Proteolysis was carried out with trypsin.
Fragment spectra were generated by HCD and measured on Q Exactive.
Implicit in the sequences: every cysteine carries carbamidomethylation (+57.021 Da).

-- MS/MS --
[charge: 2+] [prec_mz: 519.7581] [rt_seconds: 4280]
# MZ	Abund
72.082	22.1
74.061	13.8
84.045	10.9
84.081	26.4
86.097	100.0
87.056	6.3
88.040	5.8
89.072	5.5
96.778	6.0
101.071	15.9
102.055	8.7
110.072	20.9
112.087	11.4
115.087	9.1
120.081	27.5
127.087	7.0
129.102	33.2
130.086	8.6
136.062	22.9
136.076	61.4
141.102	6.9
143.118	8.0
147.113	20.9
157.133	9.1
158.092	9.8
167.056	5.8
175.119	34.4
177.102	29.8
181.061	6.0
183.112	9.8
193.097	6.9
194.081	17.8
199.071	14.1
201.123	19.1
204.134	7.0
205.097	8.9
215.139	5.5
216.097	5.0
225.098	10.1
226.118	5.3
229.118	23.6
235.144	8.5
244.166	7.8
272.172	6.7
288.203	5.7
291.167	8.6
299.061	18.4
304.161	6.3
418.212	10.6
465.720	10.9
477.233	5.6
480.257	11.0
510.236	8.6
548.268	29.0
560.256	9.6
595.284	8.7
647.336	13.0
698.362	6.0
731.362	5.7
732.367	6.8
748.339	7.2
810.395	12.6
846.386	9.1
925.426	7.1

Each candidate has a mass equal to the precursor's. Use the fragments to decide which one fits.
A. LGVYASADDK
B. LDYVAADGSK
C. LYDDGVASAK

It's B: LDYVAADGSK.

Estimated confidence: 99%
Annotated peaks:
86.097,immonium L/I
136.076,immonium Y
129.102,y1-H2O+
548.268,y6+
84.081,immonium K-NH3
229.118,b2+
72.082,immonium V
147.113,y1+
201.123,a2+
647.336,y7+
810.395,y8+
291.167,y3+
130.086,y1-NH3+
925.426,y9+
88.040,immonium D
477.233,y5+